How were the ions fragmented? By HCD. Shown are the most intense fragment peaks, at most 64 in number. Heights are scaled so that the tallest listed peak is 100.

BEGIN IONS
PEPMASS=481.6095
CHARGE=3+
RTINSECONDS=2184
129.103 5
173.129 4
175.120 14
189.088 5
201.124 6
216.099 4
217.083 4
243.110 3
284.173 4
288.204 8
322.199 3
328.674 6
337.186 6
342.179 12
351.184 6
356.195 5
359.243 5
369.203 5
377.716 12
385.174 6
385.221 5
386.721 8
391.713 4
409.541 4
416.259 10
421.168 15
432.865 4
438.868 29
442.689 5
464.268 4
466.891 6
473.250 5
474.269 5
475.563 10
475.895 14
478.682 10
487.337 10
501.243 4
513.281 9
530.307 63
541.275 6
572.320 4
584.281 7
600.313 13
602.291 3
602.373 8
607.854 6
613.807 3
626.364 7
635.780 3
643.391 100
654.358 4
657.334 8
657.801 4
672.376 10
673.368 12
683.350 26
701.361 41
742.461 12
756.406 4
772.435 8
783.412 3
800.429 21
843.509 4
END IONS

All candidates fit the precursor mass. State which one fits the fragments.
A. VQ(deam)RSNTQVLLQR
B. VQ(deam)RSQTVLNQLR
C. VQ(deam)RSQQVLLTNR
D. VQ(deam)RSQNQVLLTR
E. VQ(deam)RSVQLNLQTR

The answer is VQ(deam)RSQTVLNQLR, option B. The matched b and y ions number 5 for A, 15 for B, 6 for C, 6 for D and 4 for E.

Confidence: 0.98
Fragment matches: y1 = 175.120; y2 = 288.204; y3 = 416.259; y4 = 530.307; y5 = 643.391; y5 2+ = 322.199; y6 = 742.461; y7 = 843.509; y10 2+ = 607.854; y11 2+ = 672.376; b3 = 385.221; b5 = 600.313; b6 = 701.361; b6 2+ = 351.184; b7 = 800.429; y4-NH3 = 513.281; y5-NH3 = 626.364; b6-H2O = 683.350; b6-H2O 2+ = 342.179; b7-H2O 2+ = 391.713; a2 = 201.124; a5 = 572.320; a6 = 673.368; a7 = 772.435; int(SQ) = 216.099; int(NQ) = 243.110; int(LNQ) = 356.195; int(RSQT) = 473.250; int(Q(deam)RSQ) = 501.243